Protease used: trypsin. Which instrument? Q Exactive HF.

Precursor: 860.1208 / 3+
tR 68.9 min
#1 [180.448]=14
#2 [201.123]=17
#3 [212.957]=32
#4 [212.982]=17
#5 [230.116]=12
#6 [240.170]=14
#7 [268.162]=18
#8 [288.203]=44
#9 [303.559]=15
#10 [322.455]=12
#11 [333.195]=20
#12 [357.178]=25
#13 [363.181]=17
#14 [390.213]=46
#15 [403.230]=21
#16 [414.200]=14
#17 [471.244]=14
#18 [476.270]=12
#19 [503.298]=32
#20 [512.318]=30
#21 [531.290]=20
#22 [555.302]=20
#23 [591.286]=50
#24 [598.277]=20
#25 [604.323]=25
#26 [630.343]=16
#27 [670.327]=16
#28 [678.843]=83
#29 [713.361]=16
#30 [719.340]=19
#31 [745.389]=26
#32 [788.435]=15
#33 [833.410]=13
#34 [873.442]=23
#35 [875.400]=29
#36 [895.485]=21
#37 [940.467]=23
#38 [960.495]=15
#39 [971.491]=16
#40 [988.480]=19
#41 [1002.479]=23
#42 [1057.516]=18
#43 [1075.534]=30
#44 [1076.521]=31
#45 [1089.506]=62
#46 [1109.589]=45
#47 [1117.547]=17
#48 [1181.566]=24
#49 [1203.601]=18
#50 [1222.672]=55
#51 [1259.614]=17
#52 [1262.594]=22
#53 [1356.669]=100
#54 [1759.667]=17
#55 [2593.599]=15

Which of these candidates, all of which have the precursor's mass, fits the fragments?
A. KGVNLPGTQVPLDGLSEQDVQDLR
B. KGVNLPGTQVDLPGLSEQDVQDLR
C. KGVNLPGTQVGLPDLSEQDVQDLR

Choose B, KGVNLPGTQVDLPGLSEQDVQDLR. Matched b and y fragment ions: 10 for A, 15 for B and 9 for C.

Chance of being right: 99%
Ions assigned: internal-LS at 201.123 | b3-NH3 at 268.162 | y2 at 288.203 | internal-QDL at 357.178 | y3 at 403.230 | b5 at 512.318 | y4 at 531.290 | b11(2+) at 555.302 | y12-NH3(2+) at 670.327 | y12(2+) at 678.843 | y6 at 745.389 | y15-H2O(2+) at 833.410 | y7 at 873.442 | b9 at 895.485 | y8 at 1002.479 | y9 at 1089.506 | b11 at 1109.589 | b12 at 1222.672 | y11 at 1259.614 | y12 at 1356.669